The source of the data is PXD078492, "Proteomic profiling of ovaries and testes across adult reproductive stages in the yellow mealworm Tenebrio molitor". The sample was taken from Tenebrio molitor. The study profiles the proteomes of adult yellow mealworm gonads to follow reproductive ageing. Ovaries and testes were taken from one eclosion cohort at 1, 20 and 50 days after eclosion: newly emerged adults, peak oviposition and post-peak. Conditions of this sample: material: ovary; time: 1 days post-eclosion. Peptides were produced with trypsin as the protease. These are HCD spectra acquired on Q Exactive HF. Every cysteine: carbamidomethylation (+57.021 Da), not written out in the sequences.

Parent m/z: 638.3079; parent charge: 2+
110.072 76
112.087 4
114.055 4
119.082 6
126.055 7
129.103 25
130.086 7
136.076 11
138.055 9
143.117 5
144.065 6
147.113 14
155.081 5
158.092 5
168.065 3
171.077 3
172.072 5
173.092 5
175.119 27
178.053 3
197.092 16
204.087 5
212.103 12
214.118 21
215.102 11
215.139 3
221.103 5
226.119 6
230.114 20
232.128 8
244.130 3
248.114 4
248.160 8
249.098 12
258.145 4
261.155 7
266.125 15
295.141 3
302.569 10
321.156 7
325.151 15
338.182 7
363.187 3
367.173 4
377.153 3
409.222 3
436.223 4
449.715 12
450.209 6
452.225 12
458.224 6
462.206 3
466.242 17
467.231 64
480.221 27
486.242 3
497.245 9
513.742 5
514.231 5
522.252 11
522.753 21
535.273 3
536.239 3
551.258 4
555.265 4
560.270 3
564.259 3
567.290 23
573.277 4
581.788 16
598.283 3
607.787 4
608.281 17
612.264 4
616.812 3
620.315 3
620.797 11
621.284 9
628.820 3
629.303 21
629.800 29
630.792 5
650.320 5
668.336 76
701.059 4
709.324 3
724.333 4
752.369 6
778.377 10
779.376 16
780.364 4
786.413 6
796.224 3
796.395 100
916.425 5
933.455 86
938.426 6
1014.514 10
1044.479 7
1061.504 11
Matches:
  [Acetyl]-ATQHQTTGAYR: 0.99
Modifications: acetylation on the N-terminus
Explained intensity: 70%
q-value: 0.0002
Species: Tenebrio molitor
Fragment assignments: {"175.119": "y1", "338.182": "y2", "409.222": "y3", "466.242": "y4", "567.290": "y5", "668.336": "y6", "796.395": "y7", "933.455": "y8", "467.231": "y8²⁺", "1061.504": "y9", "581.788": "y10²⁺", "114.055": "b1", "215.102": "b2", "480.221": "b4", "608.281": "b5", "709.324": "b6", "938.426": "b9", "551.258": "b10²⁺", "158.092": "y1-NH3", "321.156": "y2-NH3", "650.320": "y6-H2O", "778.377": "y7-H2O", "779.376": "y7-NH3", "916.425": "y8-NH3", "458.224": "y8-H2O²⁺", "1044.479": "y9-NH3", "522.252": "y9-H2O²⁺", "522.753": "y9-NH3²⁺", "573.277": "y10-NH3²⁺", "197.092": "b2-H2O", "325.151": "b3-H2O", "462.206": "b4-H2O", "452.225": "a4", "629.303": "precursor-H2O²⁺", "629.800": "precursor-NH3²⁺", "212.103": "int TQ-H2O", "230.114": "int TQ", "266.125": "int QH", "367.173": "int TQH", "110.072": "immonium H", "112.087": "immonium R-NH3", "136.076": "immonium Y"}